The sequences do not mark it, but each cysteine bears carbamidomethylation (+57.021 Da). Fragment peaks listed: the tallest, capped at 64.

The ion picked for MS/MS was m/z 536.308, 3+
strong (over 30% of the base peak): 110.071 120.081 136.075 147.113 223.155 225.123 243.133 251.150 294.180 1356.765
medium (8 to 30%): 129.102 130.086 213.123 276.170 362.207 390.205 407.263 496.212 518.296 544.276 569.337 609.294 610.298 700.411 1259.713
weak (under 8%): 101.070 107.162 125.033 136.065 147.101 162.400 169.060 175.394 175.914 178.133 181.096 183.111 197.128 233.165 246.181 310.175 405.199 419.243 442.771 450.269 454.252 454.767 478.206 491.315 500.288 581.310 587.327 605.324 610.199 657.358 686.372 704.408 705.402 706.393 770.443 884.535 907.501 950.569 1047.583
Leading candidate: HLPPAALHLIAYYK
Match confidence: 99%
Explained intensity: 43% | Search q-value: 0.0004 | Observed mass: 1605.902 Da
What each peak is: 147.113 -> y1, 310.175 -> y2, 544.276 -> y4, 657.358 -> y5, 770.443 -> y6, 907.501 -> y7, 454.252 -> y7 2+, 1259.713 -> y11, 1356.765 -> y12, 251.150 -> b2, 587.327 -> b6, 700.411 -> b7, 419.243 -> b8 2+, 129.102 -> y1-H2O, 130.086 -> y1-NH3, 223.155 -> a2, 450.269 -> internal PPAAL, 110.071 -> imm(H), 136.075 -> imm(Y)

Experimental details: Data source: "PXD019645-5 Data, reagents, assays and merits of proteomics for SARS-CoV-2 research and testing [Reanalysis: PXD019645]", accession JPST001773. Enzyme: trypsin. The instrument was Orbitrap Fusion Lumos.